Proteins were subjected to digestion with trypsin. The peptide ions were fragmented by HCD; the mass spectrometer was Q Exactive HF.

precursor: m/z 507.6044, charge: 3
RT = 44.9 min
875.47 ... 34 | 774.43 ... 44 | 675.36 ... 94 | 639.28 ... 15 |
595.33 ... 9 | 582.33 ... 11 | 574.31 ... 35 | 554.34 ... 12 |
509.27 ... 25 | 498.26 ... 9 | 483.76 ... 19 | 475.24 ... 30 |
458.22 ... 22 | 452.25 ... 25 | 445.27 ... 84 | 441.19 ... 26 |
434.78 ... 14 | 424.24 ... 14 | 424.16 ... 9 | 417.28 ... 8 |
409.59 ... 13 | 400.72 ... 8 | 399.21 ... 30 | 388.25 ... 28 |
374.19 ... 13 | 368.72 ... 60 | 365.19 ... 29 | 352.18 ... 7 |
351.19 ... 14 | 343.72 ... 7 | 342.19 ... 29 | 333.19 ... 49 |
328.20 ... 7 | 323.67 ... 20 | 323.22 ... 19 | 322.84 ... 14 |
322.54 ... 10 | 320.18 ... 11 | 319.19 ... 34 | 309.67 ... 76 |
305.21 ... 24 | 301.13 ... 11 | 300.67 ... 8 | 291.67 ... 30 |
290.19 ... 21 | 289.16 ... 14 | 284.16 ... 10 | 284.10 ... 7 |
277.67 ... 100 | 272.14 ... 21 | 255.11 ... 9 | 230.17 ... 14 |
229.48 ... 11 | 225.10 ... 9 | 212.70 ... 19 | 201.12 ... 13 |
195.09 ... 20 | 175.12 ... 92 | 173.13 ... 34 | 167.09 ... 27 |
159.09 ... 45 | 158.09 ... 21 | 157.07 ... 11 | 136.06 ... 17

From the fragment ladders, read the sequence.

Precursor m/z 507.6044 at 3+ works out to 1519.791 Da neutral mass.

Beginning at water plus a proton (19.018), read the y ions from the C-terminus:
y1 175.12: +156.10 = R
y2 289.16: +114.04 = N
y3 475.24: +186.08 = W
y4 574.31: +99.07 = V
y5 675.36: +101.05 = T
y6 774.43: +99.07 = V
y7 875.47: +101.04 = T
What is left from the last y ion to MH+: 645.33 = a stretch of undetermined residues

Reading the b ions from the N-terminus, with a proton (1.007) as the start:
b1 452.25: +451.24 = M(+15.99) with the terminal +304.21
b2 509.27: +57.02 = G

b 509.27 plus y 875.47 differs from the neutral mass plus two protons by 137.07 = H

Peptide matched to the spectrum: [+304.2071]-M[+15.9949]GHTVTVWNR, computed mass 1519.789 Da.

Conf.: high
Ion assignments:
  158.09 y1-17
  159.09 imm. W
  175.12 y1
  272.14 y2-17
  289.16 y2
  305.21 intact tag
  323.67 b3^2+
  365.19 b4-18^2+
  374.19 b4^2+
  445.27 b2-64
  452.25 b1
  458.22 y3-17
  475.24 y3
  509.27 b2
  574.31 y4
  582.33 b3-64
  675.36 y5
  774.43 y6
  875.47 y7